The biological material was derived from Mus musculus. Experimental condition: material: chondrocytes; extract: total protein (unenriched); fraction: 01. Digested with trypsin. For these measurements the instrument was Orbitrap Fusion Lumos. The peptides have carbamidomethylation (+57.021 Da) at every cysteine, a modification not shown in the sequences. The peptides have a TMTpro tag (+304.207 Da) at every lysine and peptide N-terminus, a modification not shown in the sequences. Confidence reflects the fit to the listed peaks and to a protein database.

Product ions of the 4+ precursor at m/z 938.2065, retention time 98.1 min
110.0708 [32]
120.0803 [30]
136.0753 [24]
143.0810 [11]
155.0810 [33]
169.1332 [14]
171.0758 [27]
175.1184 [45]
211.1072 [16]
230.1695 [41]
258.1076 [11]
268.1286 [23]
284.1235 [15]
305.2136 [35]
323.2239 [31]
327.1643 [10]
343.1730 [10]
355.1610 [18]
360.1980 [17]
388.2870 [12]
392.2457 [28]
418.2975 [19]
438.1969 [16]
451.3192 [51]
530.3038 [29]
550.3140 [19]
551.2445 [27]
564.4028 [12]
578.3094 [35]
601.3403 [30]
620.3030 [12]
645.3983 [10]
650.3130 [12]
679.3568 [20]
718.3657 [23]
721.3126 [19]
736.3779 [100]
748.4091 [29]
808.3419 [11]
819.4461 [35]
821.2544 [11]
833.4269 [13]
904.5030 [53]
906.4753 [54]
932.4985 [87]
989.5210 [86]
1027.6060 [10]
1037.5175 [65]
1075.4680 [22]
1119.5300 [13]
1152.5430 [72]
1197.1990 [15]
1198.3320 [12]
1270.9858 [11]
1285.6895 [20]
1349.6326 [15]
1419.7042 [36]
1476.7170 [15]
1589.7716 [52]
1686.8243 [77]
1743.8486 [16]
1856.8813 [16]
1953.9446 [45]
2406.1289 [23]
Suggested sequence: SGETGPVGP(ox)P(ox)GSP(ox)GPP(ox)GPP(ox)GPP(ox)GPGIDMSAFAGLGQR
Probability correct: 35%
Other candidates: SGETGPVGPP(ox)GSP(ox)GP(ox)P(ox)GPP(ox)GPP(ox)GPGIDMSAFAGLGQR (30%)
Positional isomers that this scan does not fully resolve.
Measured neutral mass: 3748.797 Da
Fragment ions (best match):
* 736.38 = b5
* 932.50 = b7
* 989.52 = b8
* 1686.82 = y17
* 1152.54 = y11
* 1037.52 = y10
* 906.48 = y9
* 904.50 = a7
* 1589.77 = y16
* 175.12 = y1
* 1953.94 = y20
* 1419.70 = y14
* 819.45 = y8
* 578.31 = b3
* 305.21 = cleaved tag
* 155.08 = int(GP)
* 120.08 = imm. F
* 601.34 = y6
* 530.30 = y5
* 748.41 = y7
* 392.25 = b1
* 171.08 = int(GP(ox))
* 268.13 = int(P(ox)GP)
* 718.37 = b5-H2O
* 679.36 = b4
* 550.31 = a3
* 355.16 = int(SP(ox)GP)
* 360.20 = y3
* 1743.85 = y18
* 1856.88 = y19
* 438.20 = int(P(ox)GPP(ox)G)
* 211.11 = int(PP(ox))
* 1476.72 = y15
* 284.12 = int(GP(ox)P(ox))
* 833.43 = b6
* 258.11 = int(P(ox)GS)
* 143.08 = int(GP(ox)-CO)
* 343.17 = y3-NH3